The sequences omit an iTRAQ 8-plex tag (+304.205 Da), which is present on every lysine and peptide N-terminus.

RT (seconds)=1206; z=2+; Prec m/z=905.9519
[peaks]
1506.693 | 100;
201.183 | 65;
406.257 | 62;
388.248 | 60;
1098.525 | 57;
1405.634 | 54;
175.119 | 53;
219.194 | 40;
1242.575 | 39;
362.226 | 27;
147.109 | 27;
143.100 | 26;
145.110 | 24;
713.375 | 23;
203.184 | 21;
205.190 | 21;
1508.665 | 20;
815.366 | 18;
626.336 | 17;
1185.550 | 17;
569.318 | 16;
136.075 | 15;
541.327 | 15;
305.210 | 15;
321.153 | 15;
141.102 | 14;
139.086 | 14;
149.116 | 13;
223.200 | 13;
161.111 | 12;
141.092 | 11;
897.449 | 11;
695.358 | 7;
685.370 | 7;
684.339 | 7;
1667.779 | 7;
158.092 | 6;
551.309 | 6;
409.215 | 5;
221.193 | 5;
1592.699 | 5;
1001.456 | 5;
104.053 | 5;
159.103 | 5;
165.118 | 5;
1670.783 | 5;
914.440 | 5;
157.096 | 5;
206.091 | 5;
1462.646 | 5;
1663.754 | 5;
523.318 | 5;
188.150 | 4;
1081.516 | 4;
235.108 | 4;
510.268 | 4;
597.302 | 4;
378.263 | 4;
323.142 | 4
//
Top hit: TYGSPSVMSSTAYR
ID confidence: secure
Modifications: only the fixed ones; Calculated monoisotopic mass: 1809.8874 Da; Precursor mass error: +1.0 ppm; Intensity explained: 46%; Backbone bonds with an ion: 12 of 13; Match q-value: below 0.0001
Matched peaks: y1 +R at 175.119, y3 +AY at 409.215, y4 +T at 510.268, y5 +S at 597.302, y6 +S at 684.339, y7 +M at 815.366, y8 +V at 914.440, y9 +S at 1001.456, y10 +P at 1098.525, y11 +S at 1185.550, y12 +G at 1242.575, y13 +Y at 1405.634, b1 +T at 406.257, b2 +Y at 569.318, b3 +G at 626.336, b4 +S at 713.375, b6 +PS at 897.449, y1-NH3 at 158.092, y2-NH3 at 321.153, y10-NH3 at 1081.516, b2-H2O at 551.309, b4-H2O at 695.358, a1 at 378.263, a2 at 541.327, internal AY at 235.108, imm(M) at 104.053, imm(Y) at 136.075, whole tag at 305.210

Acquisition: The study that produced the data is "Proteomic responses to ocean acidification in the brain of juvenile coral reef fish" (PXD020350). Material from Acanthochromis polyacanthus was analysed. Recorded for this sample: material: whole brain; time: juvenile, 5 weeks old; extract: protein, tryptic peptides, SCX fractionated; mixed channels: control and elevated CO2 (short-term, long-term, inter-generational) for sensitive and tolerant parental phenotypes. Protease used: trypsin. For these measurements the instrument was Q Exactive HF.